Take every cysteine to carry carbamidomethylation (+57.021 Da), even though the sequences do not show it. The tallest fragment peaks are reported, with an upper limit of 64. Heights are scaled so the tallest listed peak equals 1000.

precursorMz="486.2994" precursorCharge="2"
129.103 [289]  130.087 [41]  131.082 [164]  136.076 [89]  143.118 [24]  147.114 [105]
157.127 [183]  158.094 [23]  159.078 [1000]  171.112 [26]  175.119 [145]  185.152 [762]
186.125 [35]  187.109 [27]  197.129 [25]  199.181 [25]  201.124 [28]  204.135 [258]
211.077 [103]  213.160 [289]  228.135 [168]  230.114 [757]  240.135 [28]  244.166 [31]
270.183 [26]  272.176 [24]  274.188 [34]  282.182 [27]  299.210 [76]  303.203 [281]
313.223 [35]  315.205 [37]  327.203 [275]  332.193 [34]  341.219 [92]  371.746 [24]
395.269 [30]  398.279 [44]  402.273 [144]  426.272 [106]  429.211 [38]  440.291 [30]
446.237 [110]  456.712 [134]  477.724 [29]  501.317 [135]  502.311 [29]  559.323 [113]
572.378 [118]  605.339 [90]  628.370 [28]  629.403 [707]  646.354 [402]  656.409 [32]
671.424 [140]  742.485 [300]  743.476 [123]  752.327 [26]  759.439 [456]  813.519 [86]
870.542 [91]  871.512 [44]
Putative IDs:
1. TGALGGIVVGK | 99%
Chemical formula: C43H78N12O13
Theoretical neutral mass: 970.5811 Da
Precursor error: +3.2 ppm
Intensity explained: 55%
Cleavages seen: 9 of 10
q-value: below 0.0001
From protein: Hypothetical membrane protein (BruAb1_1285, F8WJS4)
Peak assignments:
129.103 [289](y1-H2O)  130.087 [41](y1-NH3)  131.082 [164](a2)  136.076 [89](none)  143.118 [24](internal LG-CO)  147.114 [105](y1)
157.127 [183](none)  158.094 [23](none)  159.078 [1000](b2)  171.112 [26](internal LG)  175.119 [145](none)  185.152 [762](none)
186.125 [35](y2-H2O)  187.109 [27](y2-NH3)  197.129 [25](none)  199.181 [25](none)  201.124 [28](none)  204.135 [258](y2)
211.077 [103](none)  213.160 [289](none)  228.135 [168](internal LGG)  230.114 [757](b3)  240.135 [28](none)  244.166 [31](none)
270.183 [26](internal GIV)  272.176 [24](none)  274.188 [34](none)  282.182 [27](none)  299.210 [76](none)  303.203 [281](y3)
313.223 [35](none)  315.205 [37](y7++)  327.203 [275](internal GGIV)  332.193 [34](none)  341.219 [92](internal LGGI)  371.746 [24](y8++)
395.269 [30](none)  398.279 [44](none)  402.273 [144](y4)  426.272 [106](none)  429.211 [38](none)  440.291 [30](none)
446.237 [110](none)  456.712 [134](none)  477.724 [29](none)  501.317 [135](none)  502.311 [29](none)  559.323 [113](none)
572.378 [118](y6)  605.339 [90](none)  628.370 [28](none)  629.403 [707](y7)  646.354 [402](none)  656.409 [32](none)
671.424 [140](none)  742.485 [300](y8)  743.476 [123](none)  752.327 [26](none)  759.439 [456](none)  813.519 [86](y9)
870.542 [91](y10)  871.512 [44](none)
Apparently also in the isolation window: VLLSLNNAK, charge 2, m/z 486.30; its peaks: b2 213.160, y3 332.193, y4 446.237, y5 559.323, y6 646.354, y7 759.439

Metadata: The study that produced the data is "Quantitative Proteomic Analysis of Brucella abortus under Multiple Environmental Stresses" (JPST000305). This one is from Brucella abortus. Recorded for this sample: strain: 104-M; material: cells. The proteins underwent trypsin digestion. Instrument for these spectra: Q Exactive.